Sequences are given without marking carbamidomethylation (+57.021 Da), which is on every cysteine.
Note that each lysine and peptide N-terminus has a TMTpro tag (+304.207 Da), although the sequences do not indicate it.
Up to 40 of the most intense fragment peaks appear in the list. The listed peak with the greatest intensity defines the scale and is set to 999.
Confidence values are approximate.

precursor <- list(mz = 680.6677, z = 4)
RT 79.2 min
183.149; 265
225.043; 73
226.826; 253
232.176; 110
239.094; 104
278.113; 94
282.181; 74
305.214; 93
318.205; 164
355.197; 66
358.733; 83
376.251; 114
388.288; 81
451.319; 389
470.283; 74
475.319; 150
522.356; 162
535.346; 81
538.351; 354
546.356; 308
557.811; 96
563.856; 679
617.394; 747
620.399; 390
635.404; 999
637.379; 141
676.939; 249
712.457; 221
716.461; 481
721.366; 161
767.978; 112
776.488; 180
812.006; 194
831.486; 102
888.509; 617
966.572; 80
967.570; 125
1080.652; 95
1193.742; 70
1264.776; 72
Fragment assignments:
m/z 282.181: int. PIA
m/z 305.214: intact tag
m/z 376.251: b1
m/z 451.319: y1
m/z 475.319: b2
m/z 522.356: y2
m/z 535.346: y4 2+
m/z 546.356: b3
m/z 563.856: y5 2+
m/z 617.394: b4
m/z 620.399: y6 2+
m/z 637.379: y3
m/z 676.939: y7 2+
m/z 712.457: y8 2+
m/z 716.461: b5
m/z 767.978: y9-NH3 2+
m/z 776.488: y9 2+
m/z 812.006: y10 2+
m/z 966.572: b8-H2O
Rank 1: AVAAVNGPIAQALIGKDAK (prob. 0.45) or AVAAVNGPIAQAILGKDAK (prob. 0.45)
I/L variants: identical fragment masses.

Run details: The proteins underwent trypsin digestion. The mass spectrometer used for acquisition was Orbitrap Fusion Lumos.